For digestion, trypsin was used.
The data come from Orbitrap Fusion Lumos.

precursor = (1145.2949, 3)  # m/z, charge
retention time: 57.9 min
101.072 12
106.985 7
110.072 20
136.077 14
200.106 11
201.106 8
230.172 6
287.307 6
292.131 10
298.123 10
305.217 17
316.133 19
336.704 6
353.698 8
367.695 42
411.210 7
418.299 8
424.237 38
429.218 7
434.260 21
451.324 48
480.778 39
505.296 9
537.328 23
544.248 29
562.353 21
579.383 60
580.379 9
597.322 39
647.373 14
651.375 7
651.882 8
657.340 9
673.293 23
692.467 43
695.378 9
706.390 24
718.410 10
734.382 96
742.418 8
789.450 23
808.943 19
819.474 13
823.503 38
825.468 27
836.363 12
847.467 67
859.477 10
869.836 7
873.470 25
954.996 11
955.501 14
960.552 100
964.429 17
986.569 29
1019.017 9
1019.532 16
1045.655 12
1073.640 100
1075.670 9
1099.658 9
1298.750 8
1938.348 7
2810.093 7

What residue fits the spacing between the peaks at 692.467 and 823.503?
The spacing comes out at 131.036. That corresponds to methionine (M), residue mass 131.040.

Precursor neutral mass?
The expression (m/z − 1.00728) × 3 evaluates to 3432.863 Da.

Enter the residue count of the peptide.
Length: 23 residues.

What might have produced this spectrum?
1) [TMTpro]-EYHILLPMSLDEYQVAQLYMIQK[TMTpro] (high, 99%)

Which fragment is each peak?
101.07 [immonium Q]; 110.07 [immonium H]; 136.08 [immonium Y]; 200.11 [internal AQ]; 292.13 [internal YQ]; 298.12 [internal PMS-H2O]; 305.22 [tag ion]; 316.13 [internal PMS]; 367.70 [b3^2]; 424.24 [b4^2]; 429.22 [internal LPMS]; 434.26 [b1]; 451.32 [y1]; 480.78 [b5^2]; 537.33 [b6^2]; 544.25 [internal PMSLD]; 562.35 [y2-NH3]; 579.38 [y2]; 597.32 [b2]; 651.38 [b8^2]; 651.88 [b8^2+i]; 673.29 [internal PMSLDE]; 692.47 [y3]; 706.39 [a3]; 734.38 [b3]; 742.42 [b10-H2O^2]; 808.94 [b11^2]; 819.47 [a4]; 823.50 [y4]; 847.47 [b4]; 873.47 [b12^2]; 955.00 [b13^2]; 955.50 [b13^2+i]; 960.55 [b5]; 986.57 [y5]; 1019.02 [b14^2]; 1073.64 [b6]; 1099.66 [y6]; 1298.75 [y8]